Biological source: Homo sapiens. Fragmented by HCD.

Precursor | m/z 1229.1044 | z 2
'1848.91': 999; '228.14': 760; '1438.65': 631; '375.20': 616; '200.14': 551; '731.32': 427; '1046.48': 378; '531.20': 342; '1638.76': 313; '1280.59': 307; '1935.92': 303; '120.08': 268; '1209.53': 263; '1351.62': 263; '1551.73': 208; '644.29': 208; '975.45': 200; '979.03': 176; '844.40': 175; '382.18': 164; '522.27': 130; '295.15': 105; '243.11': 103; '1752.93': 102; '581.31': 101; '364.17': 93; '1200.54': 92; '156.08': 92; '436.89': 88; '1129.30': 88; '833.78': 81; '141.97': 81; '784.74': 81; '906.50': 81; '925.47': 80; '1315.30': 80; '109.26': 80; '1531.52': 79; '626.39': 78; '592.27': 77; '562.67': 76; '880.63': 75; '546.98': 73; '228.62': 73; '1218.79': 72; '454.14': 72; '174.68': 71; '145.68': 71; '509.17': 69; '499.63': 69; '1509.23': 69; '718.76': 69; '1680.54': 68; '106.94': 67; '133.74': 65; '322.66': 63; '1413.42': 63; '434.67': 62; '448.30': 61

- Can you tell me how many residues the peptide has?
  23 residues in total.

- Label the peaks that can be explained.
  120.08 imm F
156.08 y1
200.14 a2
228.14 b2
243.11 y2
295.15 int(FF)
364.17 int(FFS-18)
375.20 b3
382.18 int(FFS)
522.27 b4
531.20 y5
592.27 b5-17
644.29 y6
731.32 y7
844.40 y8
975.45 y9
1046.48 y10
1209.53 y11
1280.59 y12
1351.62 y13
1438.65 y14
1551.73 y15
1638.76 y16
1848.91 y18
1935.92 y19

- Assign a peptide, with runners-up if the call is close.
  NIFFSPLSISAAYAMLSLGAC[+57.0215]SH
ID confidence: high, 99%